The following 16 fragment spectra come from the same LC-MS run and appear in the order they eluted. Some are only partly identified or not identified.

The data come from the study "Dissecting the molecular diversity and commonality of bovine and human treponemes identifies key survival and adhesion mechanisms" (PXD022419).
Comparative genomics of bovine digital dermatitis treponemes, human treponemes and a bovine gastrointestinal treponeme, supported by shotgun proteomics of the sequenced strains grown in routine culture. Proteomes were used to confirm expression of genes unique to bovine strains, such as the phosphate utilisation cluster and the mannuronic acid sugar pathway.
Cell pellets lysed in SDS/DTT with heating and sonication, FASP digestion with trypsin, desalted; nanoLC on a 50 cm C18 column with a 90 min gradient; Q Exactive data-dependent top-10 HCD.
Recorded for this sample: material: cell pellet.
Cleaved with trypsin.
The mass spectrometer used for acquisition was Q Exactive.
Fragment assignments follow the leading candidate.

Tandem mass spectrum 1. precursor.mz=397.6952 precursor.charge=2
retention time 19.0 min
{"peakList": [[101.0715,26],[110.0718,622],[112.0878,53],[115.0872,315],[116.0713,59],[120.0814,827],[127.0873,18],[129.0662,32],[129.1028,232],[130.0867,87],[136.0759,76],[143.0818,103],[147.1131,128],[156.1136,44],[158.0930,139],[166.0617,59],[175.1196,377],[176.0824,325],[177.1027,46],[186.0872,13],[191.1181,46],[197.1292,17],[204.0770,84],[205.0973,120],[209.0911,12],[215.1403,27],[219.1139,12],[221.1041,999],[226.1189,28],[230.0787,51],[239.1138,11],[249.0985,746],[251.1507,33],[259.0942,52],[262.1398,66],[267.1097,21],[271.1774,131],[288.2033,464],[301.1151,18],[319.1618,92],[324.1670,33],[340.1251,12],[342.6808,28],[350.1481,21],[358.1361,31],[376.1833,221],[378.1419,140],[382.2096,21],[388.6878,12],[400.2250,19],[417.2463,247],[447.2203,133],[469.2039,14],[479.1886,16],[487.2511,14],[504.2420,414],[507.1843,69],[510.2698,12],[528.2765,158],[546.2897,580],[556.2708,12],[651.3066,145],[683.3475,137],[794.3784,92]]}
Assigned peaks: 147.1131 is y1 +K, 262.1398 is y2 +D, 319.1618 is y3 +G, 376.1833 is y4 +G, 447.2203 is y5 +A, 504.2420 is y6 +G, 651.3066 is y7 +F, 143.0818 is b2 +AA, 129.1028 is y1-H2O, 130.0867 is y1-NH3, 115.0872 is a2, 186.0872 is GAG internal, 230.0787 is GGD internal, 301.1151 is AGGD internal, 120.0814 is immonium F
Possible peptides: {"AAFGAGGDK with an M+1 precursor": "very likely"}
Calculated mass: 792.3766 Da; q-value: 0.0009; Residues whose order the peaks leave open: none

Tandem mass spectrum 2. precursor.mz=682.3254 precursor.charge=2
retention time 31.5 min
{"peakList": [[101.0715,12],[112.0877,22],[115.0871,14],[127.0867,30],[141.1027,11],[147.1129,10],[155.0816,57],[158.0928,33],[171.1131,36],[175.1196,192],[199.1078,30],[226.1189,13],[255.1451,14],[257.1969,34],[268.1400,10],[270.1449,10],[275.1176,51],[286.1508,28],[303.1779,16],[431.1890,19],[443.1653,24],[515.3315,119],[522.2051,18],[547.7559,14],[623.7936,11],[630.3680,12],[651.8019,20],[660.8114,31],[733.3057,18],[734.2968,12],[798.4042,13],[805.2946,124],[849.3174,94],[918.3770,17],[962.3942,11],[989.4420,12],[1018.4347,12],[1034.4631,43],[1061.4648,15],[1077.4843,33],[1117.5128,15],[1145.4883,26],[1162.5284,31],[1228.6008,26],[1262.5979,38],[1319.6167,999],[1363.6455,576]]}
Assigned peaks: nothing assigned
Possible peptides: none found

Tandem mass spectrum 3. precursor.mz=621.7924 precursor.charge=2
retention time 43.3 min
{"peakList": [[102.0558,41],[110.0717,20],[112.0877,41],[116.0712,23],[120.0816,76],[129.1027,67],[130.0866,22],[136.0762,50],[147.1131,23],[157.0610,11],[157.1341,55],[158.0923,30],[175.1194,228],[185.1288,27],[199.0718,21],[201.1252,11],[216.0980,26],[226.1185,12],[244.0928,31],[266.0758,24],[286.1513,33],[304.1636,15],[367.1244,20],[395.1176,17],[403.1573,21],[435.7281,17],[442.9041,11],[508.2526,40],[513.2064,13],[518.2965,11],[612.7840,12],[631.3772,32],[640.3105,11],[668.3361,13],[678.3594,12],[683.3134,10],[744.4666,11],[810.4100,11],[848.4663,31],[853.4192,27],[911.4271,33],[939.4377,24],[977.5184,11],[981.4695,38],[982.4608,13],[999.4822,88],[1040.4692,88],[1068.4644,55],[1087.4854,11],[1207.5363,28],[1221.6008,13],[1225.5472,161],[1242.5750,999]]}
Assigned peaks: 175.1194 is y1 +R, 304.1636 is y2 +E, 508.2526 is y4 +GF, 678.3594 is y6 +AV, 848.4663 is y8 +GI, 999.4822 is y9 +E(na), 244.0928 is b2 +NE, 395.1176 is b3 +E(na), 1068.4644 is b10, 158.0923 is y1-NH3, 286.1513 is y2-H2O, 981.4695 is y9-H2O, 982.4608 is y9-NH3, 216.0980 is a2, 367.1244 is a3, 1040.4692 is a10, 612.7840 is precursor-H2O++, 1242.5750 is precursor, 102.0558 is immonium E, 112.0877 is immonium R-NH3, 120.0816 is immonium F
Possible peptides: {"NEEGIAVGFER plus a sodium ion in place of a proton (+21.982 Da), site not determined": "very likely"}

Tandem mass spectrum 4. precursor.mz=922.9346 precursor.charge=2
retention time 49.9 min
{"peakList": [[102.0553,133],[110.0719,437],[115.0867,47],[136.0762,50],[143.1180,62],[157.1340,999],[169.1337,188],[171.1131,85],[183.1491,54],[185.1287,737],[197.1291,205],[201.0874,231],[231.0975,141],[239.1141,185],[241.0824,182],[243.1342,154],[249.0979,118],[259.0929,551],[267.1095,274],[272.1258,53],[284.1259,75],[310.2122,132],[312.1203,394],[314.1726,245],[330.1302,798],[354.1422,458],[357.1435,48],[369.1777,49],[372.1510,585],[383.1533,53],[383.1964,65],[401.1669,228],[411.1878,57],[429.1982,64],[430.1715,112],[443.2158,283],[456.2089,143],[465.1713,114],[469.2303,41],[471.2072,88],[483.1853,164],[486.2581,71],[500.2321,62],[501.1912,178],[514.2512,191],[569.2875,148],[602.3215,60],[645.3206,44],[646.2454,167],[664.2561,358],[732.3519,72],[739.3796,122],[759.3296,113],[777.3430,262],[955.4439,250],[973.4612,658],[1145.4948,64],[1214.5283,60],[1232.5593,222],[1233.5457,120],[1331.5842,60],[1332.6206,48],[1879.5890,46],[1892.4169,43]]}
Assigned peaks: 372.1510 is y3 +HTD, 501.1912 is y4 +E, 664.2561 is y5 +Y, 777.3430 is y6 +L, 973.4612 is y8 +PV, 1145.4948 is y10 +GD, 1232.5593 is y11 +S, 185.1287 is b2 +AI, 314.1726 is b3 +E, 443.2158 is b4 +E, 514.2512 is b5 +A, 354.1422 is y3-H2O, 483.1853 is y4-H2O, 646.2454 is y5-H2O, 759.3296 is y6-H2O, 955.4439 is y8-H2O, 1214.5283 is y11-H2O, 157.1340 is a2, 486.2581 is a5, 143.1180 is AV-CO internal, 169.1337 is PV-CO internal, 171.1131 is AV internal, 197.1291 is PV internal, 201.0874 is EA internal, 231.0975 is EE-CO internal, 239.1141 is HT internal, 241.0824 is EE-H2O internal, 243.1342 is IE internal, 249.0979 is EH-H2O internal, 259.0929 is EE internal, 267.1095 is EH internal, 310.2122 is PVL internal, 312.1203 is EEA-H2O internal, 330.1302 is EEA internal, 357.1435 is SGDP internal, 369.1777 is GDPV internal, 429.1982 is EEAV internal, 430.1715 is YEH internal, 602.3215 is PVLYE internal, 739.3796 is PVLYEH internal, 102.0553 is immonium E, 110.0719 is immonium H, 136.0762 is immonium Y
Possible peptides: {"AIEEAVSGDPVLYEHTD": "near certain"}
Calculated mass: 1843.8476 Da; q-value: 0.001; Residues whose order the peaks leave open: A1-I2, G8-D9, P10-V11, H15-D17

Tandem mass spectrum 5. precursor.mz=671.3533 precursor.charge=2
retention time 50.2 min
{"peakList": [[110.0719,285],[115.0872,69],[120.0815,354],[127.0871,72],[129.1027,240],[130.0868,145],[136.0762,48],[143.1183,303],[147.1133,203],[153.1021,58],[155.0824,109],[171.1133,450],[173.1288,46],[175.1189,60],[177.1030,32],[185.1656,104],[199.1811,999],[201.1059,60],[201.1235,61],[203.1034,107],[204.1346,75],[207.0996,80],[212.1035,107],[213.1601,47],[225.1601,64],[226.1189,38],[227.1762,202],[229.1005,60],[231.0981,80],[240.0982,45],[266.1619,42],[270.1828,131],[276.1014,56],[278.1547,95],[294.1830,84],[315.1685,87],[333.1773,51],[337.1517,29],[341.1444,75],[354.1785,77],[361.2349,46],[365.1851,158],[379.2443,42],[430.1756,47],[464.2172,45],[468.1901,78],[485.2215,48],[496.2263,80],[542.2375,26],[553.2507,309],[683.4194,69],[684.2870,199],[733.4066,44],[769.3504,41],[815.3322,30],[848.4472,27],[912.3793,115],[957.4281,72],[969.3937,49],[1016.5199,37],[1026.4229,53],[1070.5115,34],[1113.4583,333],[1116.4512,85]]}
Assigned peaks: 147.1133 is y1 +K, 204.1346 is y2 +G, 333.1773 is y3 +E, 464.2172 is y4 +M, 769.3504 is y7 +GTF, 957.4281 is y9 +ST, 1070.5115 is y10 +L, 171.1133 is b2 +AV, 270.1828 is b3 +V, 129.1027 is y1-H2O, 130.0868 is y1-NH3, 315.1685 is y3-H2O, 153.1021 is b2-H2O, 143.1183 is a2, 120.0815 is immonium F
Possible peptides: {"AVVLSTGTFMEGK with an M+2 precursor": "near certain"}
Calculated mass: 1338.6853 Da; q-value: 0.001; Residues whose order the peaks leave open: A1-V2, S5-T6, G7-F9

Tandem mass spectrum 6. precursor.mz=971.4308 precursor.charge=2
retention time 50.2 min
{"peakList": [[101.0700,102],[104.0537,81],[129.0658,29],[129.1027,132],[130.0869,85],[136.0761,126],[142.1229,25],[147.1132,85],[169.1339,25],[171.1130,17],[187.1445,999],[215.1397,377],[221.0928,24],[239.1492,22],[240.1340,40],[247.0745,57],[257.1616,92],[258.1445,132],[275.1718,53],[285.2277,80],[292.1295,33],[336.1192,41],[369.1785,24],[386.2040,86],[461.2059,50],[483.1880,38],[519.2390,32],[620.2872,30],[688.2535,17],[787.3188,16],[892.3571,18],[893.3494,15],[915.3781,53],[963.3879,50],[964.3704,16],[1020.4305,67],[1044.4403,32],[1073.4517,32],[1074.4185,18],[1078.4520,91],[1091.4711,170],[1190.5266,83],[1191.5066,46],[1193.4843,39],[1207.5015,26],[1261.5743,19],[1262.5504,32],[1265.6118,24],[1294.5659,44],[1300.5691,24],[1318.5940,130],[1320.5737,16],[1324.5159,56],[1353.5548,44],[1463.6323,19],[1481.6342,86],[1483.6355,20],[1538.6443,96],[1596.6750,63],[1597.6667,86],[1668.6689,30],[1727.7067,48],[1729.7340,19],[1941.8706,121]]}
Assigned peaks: nothing assigned
Possible peptides: unassigned

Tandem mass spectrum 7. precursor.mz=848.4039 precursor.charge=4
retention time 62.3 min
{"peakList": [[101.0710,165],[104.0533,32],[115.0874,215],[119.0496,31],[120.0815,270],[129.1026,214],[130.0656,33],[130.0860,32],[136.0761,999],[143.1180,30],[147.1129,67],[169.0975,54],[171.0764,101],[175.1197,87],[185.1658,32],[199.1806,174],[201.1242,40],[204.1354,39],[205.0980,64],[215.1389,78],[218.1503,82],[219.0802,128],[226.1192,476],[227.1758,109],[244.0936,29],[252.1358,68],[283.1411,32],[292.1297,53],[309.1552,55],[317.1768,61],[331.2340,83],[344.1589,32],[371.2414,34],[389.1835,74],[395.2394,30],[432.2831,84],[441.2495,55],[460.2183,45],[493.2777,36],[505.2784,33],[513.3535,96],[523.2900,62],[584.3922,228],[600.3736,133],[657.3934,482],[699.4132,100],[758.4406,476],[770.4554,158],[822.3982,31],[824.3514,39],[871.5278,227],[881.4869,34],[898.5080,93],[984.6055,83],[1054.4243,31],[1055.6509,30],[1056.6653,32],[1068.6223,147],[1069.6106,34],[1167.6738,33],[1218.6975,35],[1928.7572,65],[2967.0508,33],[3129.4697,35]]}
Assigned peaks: 147.1129 is y1 +K, 218.1503 is y2 +A, 331.2340 is y3 +L, 432.2831 is y4 +T, 600.3736 is y6 +PA, 657.3934 is y7 +G, 758.4406 is y8 +T, 871.5278 is y9 +I, 984.6055 is y10 +L, 1055.6509 is y11 +A, 1218.6975 is y12 +Y, 205.0980 is b2 +FG, 292.1297 is b3 +S, 129.1026 is y1-H2O, 130.0860 is y1-NH3, 201.1242 is y2-NH3, 1928.7572 is b18-H2O, 169.0975 is PA internal, 199.1806 is LI-CO internal, 215.1389 is IT internal, 226.1192 is PQ internal, 227.1758 is LI internal, 389.1835 is PQY internal, 460.2183 is PQYA internal, 101.0710 is immonium Q, 120.0815 is immonium F, 136.0761 is immonium Y
Possible peptides: {"FGSN(deam)GNWETEGKSDYEGSPQYALITGPATLAK with an M+1 precursor": "likely", "FGSNGN(deam)WETEGKSDYEGSPQYALITGPATLAK with an M+1 precursor": "long shot"}

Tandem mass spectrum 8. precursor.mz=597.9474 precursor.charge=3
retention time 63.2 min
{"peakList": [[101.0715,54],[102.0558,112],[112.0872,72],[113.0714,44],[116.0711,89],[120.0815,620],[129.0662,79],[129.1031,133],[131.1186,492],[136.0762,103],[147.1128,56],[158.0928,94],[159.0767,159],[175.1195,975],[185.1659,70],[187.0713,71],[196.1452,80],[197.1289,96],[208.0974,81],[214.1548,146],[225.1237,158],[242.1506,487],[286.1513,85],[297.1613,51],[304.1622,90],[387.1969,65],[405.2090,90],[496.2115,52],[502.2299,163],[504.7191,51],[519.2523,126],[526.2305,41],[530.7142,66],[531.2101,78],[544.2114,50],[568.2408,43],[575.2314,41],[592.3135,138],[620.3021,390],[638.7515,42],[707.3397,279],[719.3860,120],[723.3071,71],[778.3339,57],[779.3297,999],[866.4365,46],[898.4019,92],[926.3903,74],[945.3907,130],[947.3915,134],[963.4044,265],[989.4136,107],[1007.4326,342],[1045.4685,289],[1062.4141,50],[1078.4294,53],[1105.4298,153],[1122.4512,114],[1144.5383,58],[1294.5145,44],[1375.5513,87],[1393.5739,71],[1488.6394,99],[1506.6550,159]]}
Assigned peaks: 175.1195 is y1 +R, 304.1622 is y2 +E, 405.2090 is y3 +T, 519.2523 is y4 +N, 620.3021 is y5 +T, 866.4365 is y7 +FV, 242.1506 is b2 +IQ, 779.3297 is b7, 926.3903 is b8 +F, 158.0928 is y1-NH3, 286.1513 is y2-H2O, 387.1969 is y3-H2O, 502.2299 is y4-NH3, 575.2314 is y9-NH3++, 225.1237 is b2-NH3, 214.1548 is a2, 898.4019 is a8, 101.0715 is immonium Q, 102.0558 is immonium E, 112.0872 is immonium R-NH3, 120.0815 is immonium F
Possible peptides: {"IQIVGDDFFVTNTER with a calcium ion in place of two protons (+37.947 Da) (unlocalised)": "very likely"}

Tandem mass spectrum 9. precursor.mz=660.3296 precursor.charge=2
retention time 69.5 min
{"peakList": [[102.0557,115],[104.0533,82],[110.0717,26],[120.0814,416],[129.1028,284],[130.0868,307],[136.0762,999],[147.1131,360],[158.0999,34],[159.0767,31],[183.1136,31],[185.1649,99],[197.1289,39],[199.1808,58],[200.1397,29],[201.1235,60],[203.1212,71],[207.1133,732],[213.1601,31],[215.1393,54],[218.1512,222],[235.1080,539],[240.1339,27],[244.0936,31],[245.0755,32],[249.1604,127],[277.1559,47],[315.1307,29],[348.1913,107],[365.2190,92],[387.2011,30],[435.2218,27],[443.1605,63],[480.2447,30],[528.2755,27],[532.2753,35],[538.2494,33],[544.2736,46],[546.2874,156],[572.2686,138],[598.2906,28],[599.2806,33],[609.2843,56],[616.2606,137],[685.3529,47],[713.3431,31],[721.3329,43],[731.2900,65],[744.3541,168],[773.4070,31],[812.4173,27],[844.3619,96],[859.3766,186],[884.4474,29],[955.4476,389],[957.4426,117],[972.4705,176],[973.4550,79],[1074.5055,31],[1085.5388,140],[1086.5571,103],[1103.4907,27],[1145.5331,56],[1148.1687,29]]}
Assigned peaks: 147.1131 is y1 +K, 218.1512 is y2 +A, 365.2190 is y3 +F, 480.2447 is y4 +D, 609.2843 is y5 +E, 859.3766 is y7 +D(na)L, 972.4705 is y8 +L, 1085.5388 is y9 +L, 235.1080 is b2 +AY, 348.1913 is b3 +L, 598.2906 is b5 +LD(na), 955.4476 is b8 +LED, 129.1028 is y1-H2O, 130.0868 is y1-NH3, 200.1397 is y2-H2O, 201.1235 is y2-NH3, 207.1133 is a2, 245.0755 is ED internal, 249.1604 is YL-CO internal, 277.1559 is YL internal, 102.0557 is immonium E, 120.0814 is immonium F, 136.0762 is immonium Y
Possible peptides: {"AYLLDLEDFAK with a sodium ion in place of a proton (+21.982 Da) (unlocalised)": "very likely"}

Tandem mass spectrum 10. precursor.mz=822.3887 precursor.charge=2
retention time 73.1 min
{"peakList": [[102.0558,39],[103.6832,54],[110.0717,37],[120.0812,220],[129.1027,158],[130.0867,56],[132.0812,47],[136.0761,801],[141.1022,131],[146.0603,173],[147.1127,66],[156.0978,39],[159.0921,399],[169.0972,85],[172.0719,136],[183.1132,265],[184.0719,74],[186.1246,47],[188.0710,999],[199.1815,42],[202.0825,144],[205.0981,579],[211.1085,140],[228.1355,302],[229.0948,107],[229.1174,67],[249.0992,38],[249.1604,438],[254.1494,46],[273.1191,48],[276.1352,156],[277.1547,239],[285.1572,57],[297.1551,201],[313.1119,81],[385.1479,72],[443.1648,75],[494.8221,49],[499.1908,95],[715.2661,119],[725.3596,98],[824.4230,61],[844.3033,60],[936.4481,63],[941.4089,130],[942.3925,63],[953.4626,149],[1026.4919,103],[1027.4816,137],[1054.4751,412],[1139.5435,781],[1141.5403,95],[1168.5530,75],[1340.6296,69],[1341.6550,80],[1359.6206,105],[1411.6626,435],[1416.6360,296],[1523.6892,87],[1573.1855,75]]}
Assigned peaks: nothing assigned
Possible peptides: no confident match

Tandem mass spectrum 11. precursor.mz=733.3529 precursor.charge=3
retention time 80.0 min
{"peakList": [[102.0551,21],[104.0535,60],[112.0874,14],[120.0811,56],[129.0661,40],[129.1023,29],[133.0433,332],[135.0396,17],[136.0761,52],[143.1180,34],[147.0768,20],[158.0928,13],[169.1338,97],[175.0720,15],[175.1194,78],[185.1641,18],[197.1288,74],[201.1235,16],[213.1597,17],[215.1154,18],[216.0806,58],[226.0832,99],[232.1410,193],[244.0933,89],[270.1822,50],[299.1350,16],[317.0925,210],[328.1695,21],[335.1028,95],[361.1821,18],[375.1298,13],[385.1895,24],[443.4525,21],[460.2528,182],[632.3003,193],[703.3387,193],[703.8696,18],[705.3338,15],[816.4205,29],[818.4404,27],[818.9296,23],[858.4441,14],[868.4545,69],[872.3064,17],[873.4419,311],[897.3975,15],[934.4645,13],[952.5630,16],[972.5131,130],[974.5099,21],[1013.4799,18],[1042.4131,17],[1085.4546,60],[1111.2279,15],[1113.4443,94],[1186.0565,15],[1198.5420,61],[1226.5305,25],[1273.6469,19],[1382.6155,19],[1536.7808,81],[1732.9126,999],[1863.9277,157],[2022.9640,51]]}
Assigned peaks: nothing assigned
Possible peptides: no peptide assigned

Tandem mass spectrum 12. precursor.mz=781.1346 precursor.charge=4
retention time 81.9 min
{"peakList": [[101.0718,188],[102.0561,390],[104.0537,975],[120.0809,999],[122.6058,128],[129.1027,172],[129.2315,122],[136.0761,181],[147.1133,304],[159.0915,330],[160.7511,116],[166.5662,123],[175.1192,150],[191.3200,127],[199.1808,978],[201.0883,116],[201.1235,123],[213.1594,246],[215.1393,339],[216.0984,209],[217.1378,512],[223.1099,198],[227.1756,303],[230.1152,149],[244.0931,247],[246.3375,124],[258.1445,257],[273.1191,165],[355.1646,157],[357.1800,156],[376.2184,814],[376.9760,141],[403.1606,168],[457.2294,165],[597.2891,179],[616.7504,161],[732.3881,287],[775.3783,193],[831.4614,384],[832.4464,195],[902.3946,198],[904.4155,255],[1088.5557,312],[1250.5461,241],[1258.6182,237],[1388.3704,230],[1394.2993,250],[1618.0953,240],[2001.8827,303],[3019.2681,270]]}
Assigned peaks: 147.1133 is y1 +K, 376.2184 is y3 +TQ, 732.3881 is y6 +NEI, 831.4614 is y7 +V, 1088.5557 is y9 +QE, 227.1756 is b2 +II, 775.3783 is b7, 904.4155 is b8 +E, 1250.5461 is b12, 129.1027 is y1-H2O, 258.1445 is y2-NH3, 199.1808 is a2, 216.0984 is ASG internal, 357.1800 is VQE internal, 101.0718 is immonium Q, 102.0561 is immonium E, 104.0537 is immonium M
Possible peptides: {"IITDSMNEMASGAVQISN(deam)AVQEVNEITQK": "toss-up", "IITDSMNEMASGAVQ(deam)ISNAVQEVNEITQK": "long shot", "IITDSMNEMASGAVQISNAVQEVNEITQK with an M+1 precursor": "long shot"}
The extra dalton could be deamidation or an isotope peak.

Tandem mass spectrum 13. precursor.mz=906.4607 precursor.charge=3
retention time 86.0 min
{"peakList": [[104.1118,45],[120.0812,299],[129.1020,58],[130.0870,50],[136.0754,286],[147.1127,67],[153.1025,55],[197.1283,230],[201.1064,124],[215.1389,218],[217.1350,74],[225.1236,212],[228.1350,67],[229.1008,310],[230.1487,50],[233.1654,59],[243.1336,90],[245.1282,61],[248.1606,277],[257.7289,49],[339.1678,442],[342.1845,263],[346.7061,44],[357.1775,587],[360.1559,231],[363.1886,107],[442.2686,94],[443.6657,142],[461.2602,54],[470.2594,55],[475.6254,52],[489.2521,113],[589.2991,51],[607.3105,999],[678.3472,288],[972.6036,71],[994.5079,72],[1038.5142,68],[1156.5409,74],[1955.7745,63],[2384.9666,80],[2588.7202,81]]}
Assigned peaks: 147.1127 is y1 +K, 248.1606 is y2 +T, 363.1886 is y3 +D, 607.3105 is y5 +PF, 678.3472 is y6 +A, 1156.5409 is y10, 243.1336 is b2 +EL, 357.1775 is b3 +N, 470.2594 is b4 +I, 129.1020 is y1-H2O, 130.0870 is y1-NH3, 230.1487 is y2-H2O, 589.2991 is y5-H2O, 225.1236 is b2-H2O, 339.1678 is b3-H2O, 215.1389 is a2, 442.2686 is a4, 217.1350 is PF-CO internal, 228.1350 is LN internal, 245.1282 is PF internal, 360.1559 is PFD internal, 120.0812 is immonium F, 136.0754 is immonium Y
Possible peptides: {"ELNIPM(ox)LFIGTGEQYSDIAPFDTK with an M+2 precursor": "very likely"}
Calculated mass: 2714.3149 Da; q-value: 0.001; Residues whose order the peaks leave open: E1-L2, P5-Q14, Y15-I18, P20-F21

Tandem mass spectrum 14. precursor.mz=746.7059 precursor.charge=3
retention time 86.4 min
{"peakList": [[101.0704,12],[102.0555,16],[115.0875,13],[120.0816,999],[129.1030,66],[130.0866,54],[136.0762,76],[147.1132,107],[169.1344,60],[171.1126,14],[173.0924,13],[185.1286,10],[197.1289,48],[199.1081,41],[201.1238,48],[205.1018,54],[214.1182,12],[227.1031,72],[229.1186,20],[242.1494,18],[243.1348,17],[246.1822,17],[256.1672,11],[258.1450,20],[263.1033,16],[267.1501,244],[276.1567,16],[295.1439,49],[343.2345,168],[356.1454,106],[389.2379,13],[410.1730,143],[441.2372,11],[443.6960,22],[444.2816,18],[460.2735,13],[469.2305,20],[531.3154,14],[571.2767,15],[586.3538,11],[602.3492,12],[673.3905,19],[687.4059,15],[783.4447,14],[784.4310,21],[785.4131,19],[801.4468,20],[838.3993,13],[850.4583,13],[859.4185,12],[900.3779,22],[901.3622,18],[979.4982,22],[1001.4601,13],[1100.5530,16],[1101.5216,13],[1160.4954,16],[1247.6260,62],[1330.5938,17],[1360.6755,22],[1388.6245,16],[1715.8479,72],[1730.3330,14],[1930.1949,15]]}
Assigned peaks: 147.1132 is y1 +K, 246.1822 is y2 +V, 343.2345 is y3 +P, 444.2816 is y4 +T, 586.3538 is y6 +AA, 687.4059 is y7 +T, 850.4583 is y8 +Y, 1100.5530 is y10 +VE(na), 1247.6260 is y11 +F, 1715.8479 is y15, 295.1439 is b2 +FF, 410.1730 is b3 +D, 1388.6245 is b11, 129.1030 is y1-H2O, 130.0866 is y1-NH3, 267.1501 is a2, 169.1344 is PV-CO internal, 171.1126 is TP-CO internal, 173.0924 is TA internal, 197.1289 is PV internal, 199.1081 is TP internal, 201.1238 is DL-CO internal, 227.1031 is PE internal, 229.1186 is DL internal, 243.1348 is EI internal, 263.1033 is FD internal, 356.1454 is PEE internal, 469.2305 is LPEE internal, 102.0555 is immonium E, 120.0816 is immonium F, 136.0762 is immonium Y
Possible peptides: {"FFDLPEEIFVEYTAATPVK with a sodium ion in place of a proton (+21.982 Da); the site is not settled": "very likely"}

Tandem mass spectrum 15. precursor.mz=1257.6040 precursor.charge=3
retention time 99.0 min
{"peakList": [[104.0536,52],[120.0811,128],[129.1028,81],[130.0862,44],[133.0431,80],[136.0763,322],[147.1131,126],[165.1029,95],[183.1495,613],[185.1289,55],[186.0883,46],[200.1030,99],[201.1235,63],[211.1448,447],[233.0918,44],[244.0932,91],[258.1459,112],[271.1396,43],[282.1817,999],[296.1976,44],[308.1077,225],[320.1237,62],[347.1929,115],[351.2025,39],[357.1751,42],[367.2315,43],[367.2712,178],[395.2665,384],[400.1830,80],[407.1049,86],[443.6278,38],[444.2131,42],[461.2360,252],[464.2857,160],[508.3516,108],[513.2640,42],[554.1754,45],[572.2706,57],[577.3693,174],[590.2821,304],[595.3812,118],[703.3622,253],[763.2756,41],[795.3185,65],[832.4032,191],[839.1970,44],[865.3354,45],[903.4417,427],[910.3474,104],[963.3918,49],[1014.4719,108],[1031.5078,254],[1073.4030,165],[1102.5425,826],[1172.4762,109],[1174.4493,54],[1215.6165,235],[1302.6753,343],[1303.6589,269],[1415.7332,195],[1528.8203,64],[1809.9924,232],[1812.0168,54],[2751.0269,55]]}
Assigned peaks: 147.1131 is y1 +K, 347.1929 is y3 +AE, 461.2360 is y4 +N, 590.2821 is y5 +E, 703.3622 is y6 +I, 832.4032 is y7 +E, 903.4417 is y8 +A, 1031.5078 is y9 +Q, 1102.5425 is y10 +A, 1215.6165 is y11 +I, 1302.6753 is y12 +S, 1415.7332 is y13 +L, 1528.8203 is y14 +L, 308.1077 is b2 +FC(cam), 554.1754 is b4 +MD, 795.3185 is b7 +AGL, 910.3474 is b8 +D, 1073.4030 is b9 +Y, 1172.4762 is b10 +V, 129.1028 is y1-H2O, 130.0862 is y1-NH3, 258.1459 is y2-H2O, 444.2131 is y4-NH3, 572.2706 is y5-H2O, 1014.4719 is y9-NH3, 185.1289 is IA internal, 186.0883 is NA internal, 200.1030 is AQ internal, 201.1235 is LS internal, 244.0932 is EN internal, 271.1396 is AQA internal, 357.1751 is IEN internal, 400.1830 is AQAE internal, 407.1049 is C(cam)MD internal, 104.0536 is immonium M, 120.0811 is immonium F, 133.0431 is immonium C(cam), 136.0763 is immonium Y
Possible peptides: {"FC(cam)MDAGLDYVSC(cam)SSYSVP(ox)IALLSIAQAEIENAEK with an M+3 precursor": "very likely"}
Calculated mass: 3766.7416 Da; Residues whose order the peaks leave open: F1-C2, M3-D4, A5-L7, S11-A20, A32-E33

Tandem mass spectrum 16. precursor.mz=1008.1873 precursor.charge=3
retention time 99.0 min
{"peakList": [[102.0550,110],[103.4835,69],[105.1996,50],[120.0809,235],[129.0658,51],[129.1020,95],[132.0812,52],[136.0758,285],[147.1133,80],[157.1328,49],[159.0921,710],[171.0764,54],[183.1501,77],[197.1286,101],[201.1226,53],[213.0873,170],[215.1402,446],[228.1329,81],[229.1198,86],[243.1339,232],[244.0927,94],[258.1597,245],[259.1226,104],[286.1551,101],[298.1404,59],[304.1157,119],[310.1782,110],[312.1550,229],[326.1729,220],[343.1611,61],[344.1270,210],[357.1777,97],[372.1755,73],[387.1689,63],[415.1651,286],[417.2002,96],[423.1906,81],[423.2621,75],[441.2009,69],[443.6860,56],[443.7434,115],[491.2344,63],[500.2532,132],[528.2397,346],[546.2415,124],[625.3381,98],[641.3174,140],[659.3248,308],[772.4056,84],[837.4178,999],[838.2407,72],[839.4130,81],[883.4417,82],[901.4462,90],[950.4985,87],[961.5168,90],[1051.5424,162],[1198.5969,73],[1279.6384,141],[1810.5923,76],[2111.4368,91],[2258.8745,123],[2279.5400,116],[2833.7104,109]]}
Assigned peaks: 147.1133 is y1 +K, 310.1782 is y2 +Y, 423.2621 is y3 +L, 625.3381 is y5 +MA, 837.4178 is y7 +PD, 950.4985 is y8 +I, 1051.5424 is y9 +T, 1279.6384 is y11 +DI, 243.1339 is b2 +EI, 546.2415 is b5 +TSD, 659.3248 is b6 +I, 772.4056 is b7 +L, 901.4462 is b8 +E, 129.1020 is y1-H2O, 326.1729 is b3-H2O, 528.2397 is b5-H2O, 641.3174 is b6-H2O, 883.4417 is b8-H2O, 102.0550 is a1, 215.1402 is a2, 201.1226 is DI-CO internal, 213.0873 is PD internal, 228.1329 is VQ internal, 229.1198 is DI internal, 244.0927 is QD internal, 258.1597 is VW-CO internal, 286.1551 is VW internal, 304.1157 is TSD internal, 343.1611 is VQD internal, 344.1270 is PDM internal, 357.1777 is QDI internal, 372.1755 is EIE internal, 415.1651 is PDMA internal, 417.2002 is ITSD internal, 136.0758 is immonium Y, 159.0921 is immonium W
Possible peptides: {"EITSDILEIESVWVQDITIPDMALYK with an M+1 precursor": "near certain"}
Calculated mass: 3020.5304 Da; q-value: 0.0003; Residues whose order the peaks leave open: E1-I2, T3-D5, I9-Q15, D16-I17, P20-D21, M22-A23